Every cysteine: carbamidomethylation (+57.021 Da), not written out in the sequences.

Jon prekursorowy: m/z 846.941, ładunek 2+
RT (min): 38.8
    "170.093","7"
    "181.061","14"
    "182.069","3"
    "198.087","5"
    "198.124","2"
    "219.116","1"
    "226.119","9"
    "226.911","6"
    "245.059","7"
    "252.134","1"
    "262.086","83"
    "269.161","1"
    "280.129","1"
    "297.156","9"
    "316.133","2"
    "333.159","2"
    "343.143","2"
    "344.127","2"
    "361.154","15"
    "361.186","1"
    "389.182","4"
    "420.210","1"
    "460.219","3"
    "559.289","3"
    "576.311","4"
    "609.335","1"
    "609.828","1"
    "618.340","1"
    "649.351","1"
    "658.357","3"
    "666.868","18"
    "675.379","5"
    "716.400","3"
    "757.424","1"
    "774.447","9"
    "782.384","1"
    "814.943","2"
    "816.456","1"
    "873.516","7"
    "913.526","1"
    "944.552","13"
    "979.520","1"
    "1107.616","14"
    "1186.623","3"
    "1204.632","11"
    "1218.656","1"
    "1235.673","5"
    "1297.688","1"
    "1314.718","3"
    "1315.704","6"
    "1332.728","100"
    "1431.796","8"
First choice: NM[+15.9949]VPQYAVVVRSGEK
Assignment confidence: almost certain, 99%
Calculated monoisotopic mass: 1691.8665 Da
Intensity explained: 86%
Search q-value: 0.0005
Peaks accounted for: 1332.728 = y12; 262.086 = b2; 666.868 = y12^2; 361.154 = b3; 1107.616 = y10; 944.552 = y9; 297.156 = b3-CH4SO; 226.119 = internal PQ; 774.447 = y7; 1431.796 = y13; 873.516 = y8; 245.059 = b2-NH3; 1315.704 = y12-NH3; 198.087 = b2-CH4SO; 1235.673 = y11; 675.379 = y6; 389.182 = internal PQY; 576.311 = y5; 460.219 = internal PQYA; 658.357 = y6-NH3; 1314.718 = y12-H2O; 716.400 = y13^2; 559.289 = y5-NH3; 814.943 = parent-CH4SO^2; 333.159 = a3; 343.143 = b3-H2O; 344.127 = b3-NH3; 198.124 = internal PQ-CO; 618.340 = y11^2; 1218.656 = y11-NH3; 757.424 = y7-NH3; 420.210 = y4; 609.828 = y11-NH3^2; 609.335 = y11-H2O^2

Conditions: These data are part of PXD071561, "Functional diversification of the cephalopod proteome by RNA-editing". The analysed material came from Doryteuthis pealeii. The protein sample was treated with trypsin for digestion. Instrument: Orbitrap Exploris 480; fragmentation: HCD.